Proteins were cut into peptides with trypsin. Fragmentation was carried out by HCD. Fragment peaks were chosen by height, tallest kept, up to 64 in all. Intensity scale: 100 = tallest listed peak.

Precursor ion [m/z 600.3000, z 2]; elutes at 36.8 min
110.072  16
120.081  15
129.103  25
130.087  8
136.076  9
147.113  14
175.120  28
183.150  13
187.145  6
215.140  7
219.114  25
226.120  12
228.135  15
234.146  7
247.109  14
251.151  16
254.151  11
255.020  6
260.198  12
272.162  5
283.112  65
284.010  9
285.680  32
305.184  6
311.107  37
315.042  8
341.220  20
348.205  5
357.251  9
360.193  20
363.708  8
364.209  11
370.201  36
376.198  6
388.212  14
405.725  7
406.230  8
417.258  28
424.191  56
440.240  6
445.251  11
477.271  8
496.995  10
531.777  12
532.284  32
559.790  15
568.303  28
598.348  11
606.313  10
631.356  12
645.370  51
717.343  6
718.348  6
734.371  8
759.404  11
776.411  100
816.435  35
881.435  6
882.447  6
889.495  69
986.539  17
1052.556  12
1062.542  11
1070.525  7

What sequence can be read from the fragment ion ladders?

The precursor sits at m/z 600.3000 with charge 2+, so the neutral mass is 1198.585 Da.

Take water plus a proton (19.018) as the start and read the y series from the C-terminus:
y1 175.120: +156.102 = R
y3 417.258: +242.138 = a gap, perhaps E + L/I, or K + N
y4 532.284: +115.026 = D
y5 645.370: +113.086 = L/I
y6 776.411: +131.041 = M
y7 889.495: +113.084 = L/I
y8 1052.556: +163.061 = Y
Subtracting the last y ion from MH+: 147.04 = M(+15.99)

b series (read from the N-terminus; start 1.007, a proton):
b2 311.107: +310.100 = a gap, perhaps M(+15.99) + Y
b3 424.191: +113.084 = L/I

From these steps alone: M(+15.99)YLMLD<gap 242.138>R. I and L are not distinguished.

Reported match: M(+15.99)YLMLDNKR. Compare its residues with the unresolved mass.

NK weighs 242.138, for the gap of 242.138.
The peptide's calculated mass is 1198.584 Da.

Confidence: 0.99
Fragment matches:
ion	m/z
imm(Y)	136.08
y1+	175.12
b2-CH4SO+	247.11
a2+	283.11
b2+	311.11
b3-CH4SO+	360.19
y3+	417.26
b3+	424.19
y7++	445.25
y4+	532.28
p-CH4SO++	568.30
y5+	645.37
y6+	776.41
y7+	889.50
y8+	1052.56